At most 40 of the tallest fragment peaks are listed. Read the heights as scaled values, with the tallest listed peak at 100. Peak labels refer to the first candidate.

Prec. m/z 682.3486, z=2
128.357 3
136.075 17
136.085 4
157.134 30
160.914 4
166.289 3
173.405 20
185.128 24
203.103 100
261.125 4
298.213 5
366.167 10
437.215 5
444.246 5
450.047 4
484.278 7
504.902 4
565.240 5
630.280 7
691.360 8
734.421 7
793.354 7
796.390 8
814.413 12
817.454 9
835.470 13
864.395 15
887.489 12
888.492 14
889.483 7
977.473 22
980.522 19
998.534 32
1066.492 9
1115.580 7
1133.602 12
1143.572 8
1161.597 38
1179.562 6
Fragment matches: y2 +PS 203.10 | y3 +Y 366.17 | y5 +TY 630.28 | y9 1066.49 | y10 +L 1179.56 | b2 +AL 185.13 | b3 +L 298.21 | b5 +AD 484.28 | b7 +IH 734.42 | b8 +T 835.47 | b9 +Y 998.53 | b10 +Y 1161.60 | b8-18 817.45 | b9-18 980.52 | a2 157.13 | a10 1133.60 | int(YP) 261.13 | int(ADIH) 437.22 | int(HTYY) 565.24 | imm. Y 136.08
Leading candidate: ALLADIHTYYPS
Probability: 0.99
Mods: none
Share of listed intensity explained: 68%
Backbone bonds with an ion: 7 of 11
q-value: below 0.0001
Protein match: Leucine-specific-binding protein (livK, A0A0D8FQH3)
Species: Ferrimicrobium acidiphilum

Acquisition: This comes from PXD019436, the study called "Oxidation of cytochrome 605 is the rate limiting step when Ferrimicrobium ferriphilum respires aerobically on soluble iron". Sample species: Ferrimicrobium acidiphilum DSM 19497. Experimental condition: strain: DSM 19497; material: cells. Proteins were proteolysed with trypsin. For these measurements the instrument was Orbitrap Fusion and fragmentation was done by HCD.